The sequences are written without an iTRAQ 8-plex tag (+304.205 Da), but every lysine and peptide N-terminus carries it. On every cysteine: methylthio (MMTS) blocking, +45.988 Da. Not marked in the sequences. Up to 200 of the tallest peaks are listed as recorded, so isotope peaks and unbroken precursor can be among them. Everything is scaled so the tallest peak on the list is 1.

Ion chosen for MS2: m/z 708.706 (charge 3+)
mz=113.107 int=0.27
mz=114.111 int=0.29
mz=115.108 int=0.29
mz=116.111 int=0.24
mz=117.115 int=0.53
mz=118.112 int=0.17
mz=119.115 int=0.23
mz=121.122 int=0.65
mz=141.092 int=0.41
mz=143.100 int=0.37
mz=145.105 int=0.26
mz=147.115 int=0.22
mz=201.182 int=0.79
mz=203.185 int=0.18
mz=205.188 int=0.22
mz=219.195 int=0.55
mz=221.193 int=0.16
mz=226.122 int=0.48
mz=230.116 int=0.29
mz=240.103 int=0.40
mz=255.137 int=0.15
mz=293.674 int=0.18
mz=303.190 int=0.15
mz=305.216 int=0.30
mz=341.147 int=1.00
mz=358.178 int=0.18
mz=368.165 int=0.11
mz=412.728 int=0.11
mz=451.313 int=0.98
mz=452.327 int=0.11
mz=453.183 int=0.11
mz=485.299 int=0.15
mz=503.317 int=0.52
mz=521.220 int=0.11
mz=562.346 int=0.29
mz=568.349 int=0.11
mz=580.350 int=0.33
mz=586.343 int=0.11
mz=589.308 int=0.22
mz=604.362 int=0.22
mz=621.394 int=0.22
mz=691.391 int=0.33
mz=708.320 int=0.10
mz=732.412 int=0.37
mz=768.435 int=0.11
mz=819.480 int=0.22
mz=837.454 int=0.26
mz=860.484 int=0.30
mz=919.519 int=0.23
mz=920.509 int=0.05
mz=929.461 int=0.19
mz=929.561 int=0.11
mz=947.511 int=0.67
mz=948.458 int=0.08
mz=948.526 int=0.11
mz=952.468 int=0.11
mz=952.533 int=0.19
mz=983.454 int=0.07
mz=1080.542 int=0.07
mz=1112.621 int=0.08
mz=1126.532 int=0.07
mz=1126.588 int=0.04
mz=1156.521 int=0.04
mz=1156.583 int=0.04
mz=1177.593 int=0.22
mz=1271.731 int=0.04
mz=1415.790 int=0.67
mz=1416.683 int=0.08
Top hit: PTTQQSPQDEQEK
Conf.: 99%
Alternative assignments: none
Modified residues: only the fixed ones
Share of listed intensity explained: 45%
Bonds covered: 11 of 12
Measured neutral mass: 2123.096 Da
Order not fixed by the main ion series: P1-T2
Annotation: 451.313: y1; 580.350: y2; 837.454: y4; 952.468: y5; 1080.542: y6; 1177.593: y7; 589.308: y7 2+; 503.317: b2; 604.362: b3; 732.412: b4; 860.484: b5; 947.511: b6; 1416.683: b10; 562.346: y2-H2O; 691.391: y3-NH3; 485.299: b2-H2O; 586.343: b3-H2O; 113.107: reporter ion; 114.111: reporter ion; 115.108: reporter ion; 116.111: reporter ion; 117.115: reporter ion; 118.112: reporter ion; 119.115: reporter ion; 121.122: reporter ion

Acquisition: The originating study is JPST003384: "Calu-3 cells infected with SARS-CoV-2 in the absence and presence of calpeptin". Biological source: Homo sapiens. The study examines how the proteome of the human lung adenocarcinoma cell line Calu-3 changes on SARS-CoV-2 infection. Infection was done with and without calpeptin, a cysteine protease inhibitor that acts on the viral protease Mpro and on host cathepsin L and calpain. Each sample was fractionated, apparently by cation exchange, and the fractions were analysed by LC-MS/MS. Recorded for this sample: strain: Calu-3; material: cells. Digestion protease: trypsin. Spectrometer: TripleTOF 5600.